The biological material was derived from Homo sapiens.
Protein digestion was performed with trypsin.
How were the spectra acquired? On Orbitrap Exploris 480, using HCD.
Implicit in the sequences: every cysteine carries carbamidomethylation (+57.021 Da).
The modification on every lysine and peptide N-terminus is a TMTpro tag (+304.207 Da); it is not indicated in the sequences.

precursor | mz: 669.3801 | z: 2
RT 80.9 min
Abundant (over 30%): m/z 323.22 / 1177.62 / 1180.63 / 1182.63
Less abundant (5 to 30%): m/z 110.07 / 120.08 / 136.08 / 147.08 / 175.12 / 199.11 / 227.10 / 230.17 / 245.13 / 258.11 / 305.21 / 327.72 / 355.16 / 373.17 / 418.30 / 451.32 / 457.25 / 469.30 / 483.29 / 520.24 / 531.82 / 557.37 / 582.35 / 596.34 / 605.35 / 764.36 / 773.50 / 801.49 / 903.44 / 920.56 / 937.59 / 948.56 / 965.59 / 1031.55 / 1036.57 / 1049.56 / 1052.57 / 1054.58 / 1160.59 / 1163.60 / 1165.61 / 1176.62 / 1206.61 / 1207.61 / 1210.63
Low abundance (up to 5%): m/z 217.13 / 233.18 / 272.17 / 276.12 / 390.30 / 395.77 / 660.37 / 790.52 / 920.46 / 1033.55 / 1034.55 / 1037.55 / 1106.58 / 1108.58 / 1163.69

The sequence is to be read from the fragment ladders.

The uncharged mass of the precursor at m/z 669.3801 (2+) is 1336.746 Da.

Here is the y series, read from the C-terminus and starting from water plus a proton (19.018):
y1 147.08: +128.06 = Q
y2 276.12: +129.04 = maybe E
y3 373.17: +97.05 = P
y4 520.24: +147.07 = F
y6 764.36: +244.12 = a gap, perhaps F + P, or L/I + M
y7 920.46: +156.10 = R
From: last y ion; to: whole peptide (MH+); difference: 417.29 = L/I with the terminal +304.21

b ions read from the N-terminal end; the starting point is a proton (1.007):
b1 418.30: +417.29 = L/I with the terminal +304.21
b ion 965.59: +547.29 = unidentified residues
What is left from the last b ion to MH+ less water: 354.15 = unidentified residues

The steps fix LR[gap 244.12]FP[gap 129.04]Q, where a mass stands for residues that they leave open. Mass does not tell L from I, so L stands for either.

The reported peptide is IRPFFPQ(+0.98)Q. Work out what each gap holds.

244.12 = PF (calculated 244.121)
129.04 = Q(+0.98) (calculated 129.043)
The whole peptide comes to 1336.746 Da, against 1336.746 measured.

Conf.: 0.99
Peak assignments: 373.17 -> y3 | 120.08 -> imm(F) | 937.59 -> a5 | 801.49 -> b4-NH3 | 147.08 -> y1 | 557.37 -> b2-NH3 | 418.30 -> b1 | 948.56 -> b5-NH3 | 596.34 -> b7++ | 258.11 -> y2-H2O | 305.21 -> intact tag | 764.36 -> y6 | 520.24 -> y4 | 965.59 -> b5 | 903.44 -> y7-NH3 | 531.82 -> b6++ | 355.16 -> y3-H2O | 483.29 -> b5++ | 660.37 -> precursor-H2O++ | 390.30 -> a1 | 276.12 -> y2 | 920.46 -> y7